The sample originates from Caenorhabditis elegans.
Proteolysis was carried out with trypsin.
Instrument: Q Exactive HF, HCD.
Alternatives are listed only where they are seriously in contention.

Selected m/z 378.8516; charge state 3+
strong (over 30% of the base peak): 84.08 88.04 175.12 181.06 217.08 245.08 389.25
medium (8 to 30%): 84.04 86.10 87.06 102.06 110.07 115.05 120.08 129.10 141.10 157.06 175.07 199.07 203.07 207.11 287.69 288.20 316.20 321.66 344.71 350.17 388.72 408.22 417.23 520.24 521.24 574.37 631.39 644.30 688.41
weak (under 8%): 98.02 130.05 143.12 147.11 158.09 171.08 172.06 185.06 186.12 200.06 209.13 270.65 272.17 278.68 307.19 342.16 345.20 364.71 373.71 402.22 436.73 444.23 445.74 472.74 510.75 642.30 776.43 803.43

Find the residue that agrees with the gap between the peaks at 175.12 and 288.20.
Spacing 113.08 -> leucine or isoleucine (L/I), residue mass 113.08.

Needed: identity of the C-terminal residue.
Arginine, i.e. R.

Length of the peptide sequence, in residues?
9 residues long.

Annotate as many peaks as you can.
84.04	imm E-H2O
86.10	imm L/I
88.04	a1
102.06	imm E
158.09	y1-NH3
175.07	int(SD-CO)
175.12	y1
185.06	int(SD-H2O)
186.12	y3-H2O++
203.07	int(SD)
217.08	a2
245.08	b2
288.20	y2
307.19	y4-H2O++
316.20	y4++
344.71	y5++
389.25	y3
402.22	y6++
436.73	y7-H2O++
445.74	y7++
631.39	y4
688.41	y5
803.43	y6

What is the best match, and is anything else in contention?
DESDGK[GG]TLR, probability 99%

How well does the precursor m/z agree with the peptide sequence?
The mass error is +1.5 ppm, as the calculated m/z is 378.8510.